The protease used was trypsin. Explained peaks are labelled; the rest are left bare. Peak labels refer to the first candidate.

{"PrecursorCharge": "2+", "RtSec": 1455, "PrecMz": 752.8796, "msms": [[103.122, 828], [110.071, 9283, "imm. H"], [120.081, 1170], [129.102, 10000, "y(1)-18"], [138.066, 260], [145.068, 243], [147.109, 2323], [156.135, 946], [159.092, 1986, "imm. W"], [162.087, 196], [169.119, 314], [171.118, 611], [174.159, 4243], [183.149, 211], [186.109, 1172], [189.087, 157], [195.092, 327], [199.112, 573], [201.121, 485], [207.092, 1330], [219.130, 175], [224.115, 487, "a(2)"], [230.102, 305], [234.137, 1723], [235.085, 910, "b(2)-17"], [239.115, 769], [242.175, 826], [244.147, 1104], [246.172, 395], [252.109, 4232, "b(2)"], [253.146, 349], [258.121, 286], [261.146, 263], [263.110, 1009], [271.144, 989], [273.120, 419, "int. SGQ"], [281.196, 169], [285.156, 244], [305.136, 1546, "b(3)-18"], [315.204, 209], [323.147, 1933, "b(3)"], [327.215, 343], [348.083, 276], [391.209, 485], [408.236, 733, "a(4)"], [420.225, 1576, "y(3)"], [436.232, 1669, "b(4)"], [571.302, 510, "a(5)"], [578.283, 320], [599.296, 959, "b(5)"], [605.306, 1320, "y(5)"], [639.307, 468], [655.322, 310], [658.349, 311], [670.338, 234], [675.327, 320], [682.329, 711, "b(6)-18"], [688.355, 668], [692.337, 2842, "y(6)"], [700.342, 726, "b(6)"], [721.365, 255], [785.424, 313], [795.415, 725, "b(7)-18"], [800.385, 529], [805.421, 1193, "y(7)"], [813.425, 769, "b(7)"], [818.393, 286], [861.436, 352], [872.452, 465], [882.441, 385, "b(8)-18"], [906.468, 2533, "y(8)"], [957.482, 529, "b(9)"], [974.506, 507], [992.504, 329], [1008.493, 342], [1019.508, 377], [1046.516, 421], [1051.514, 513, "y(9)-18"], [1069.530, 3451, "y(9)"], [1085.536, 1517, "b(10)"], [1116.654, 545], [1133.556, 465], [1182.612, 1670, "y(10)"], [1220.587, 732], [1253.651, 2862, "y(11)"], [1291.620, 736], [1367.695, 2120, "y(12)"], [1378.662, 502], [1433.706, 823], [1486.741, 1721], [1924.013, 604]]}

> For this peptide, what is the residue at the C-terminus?
The residue is lysine (K).

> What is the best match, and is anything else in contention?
{"HNALYTISGQWSK": 0.99}